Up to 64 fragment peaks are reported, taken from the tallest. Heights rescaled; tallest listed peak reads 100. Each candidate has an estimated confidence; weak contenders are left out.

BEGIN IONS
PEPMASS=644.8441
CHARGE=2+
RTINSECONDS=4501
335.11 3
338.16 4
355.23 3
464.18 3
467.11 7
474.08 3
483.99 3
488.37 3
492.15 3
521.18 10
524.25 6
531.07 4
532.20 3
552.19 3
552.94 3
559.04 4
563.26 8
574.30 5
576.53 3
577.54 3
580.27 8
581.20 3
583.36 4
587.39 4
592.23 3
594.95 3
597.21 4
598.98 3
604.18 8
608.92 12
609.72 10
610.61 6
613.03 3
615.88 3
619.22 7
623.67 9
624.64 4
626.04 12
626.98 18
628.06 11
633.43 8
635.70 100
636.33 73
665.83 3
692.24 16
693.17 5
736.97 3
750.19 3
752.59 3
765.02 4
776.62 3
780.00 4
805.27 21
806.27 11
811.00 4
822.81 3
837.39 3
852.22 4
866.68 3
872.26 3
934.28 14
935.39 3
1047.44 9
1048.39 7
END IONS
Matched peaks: 335.11: y3; 338.16: b3-NH3; 355.23: b3; 464.18: y4; 467.11: b4-NH3; 563.26: y5; 580.27: b5-NH3; 581.20: b5-NH3 13C; 597.21: b5; 635.70: prec-H2O²⁺; 692.24: y6; 693.17: y6 13C; 805.27: y7; 806.27: y7 13C; 934.28: y8; 935.39: y8 13C; 1047.44: y9; 1048.39: y9 13C
Sequences that fit:
1. QLLEIEVEGMK | 99%
Molecular formula: C56H97N13O19S
Mass error: -0.6 ppm
Share of listed intensity explained: 43%
Bond coverage: 7 of 10
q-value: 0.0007
Observed mass: 1287.674 Da
Residues the ladder does not order: Q1-L2, G9-K11

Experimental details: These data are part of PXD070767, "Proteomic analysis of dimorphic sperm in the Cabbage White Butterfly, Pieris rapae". Organism: Pieris rapae rapae. Conditions of this sample: health: wild-caught adult male. The peptides come from proteins digested with trypsin. Fragmentation by CID; spectra measured on Orbitrap Fusion Lumos. Fragment m/z values are accurate only to about 0.5.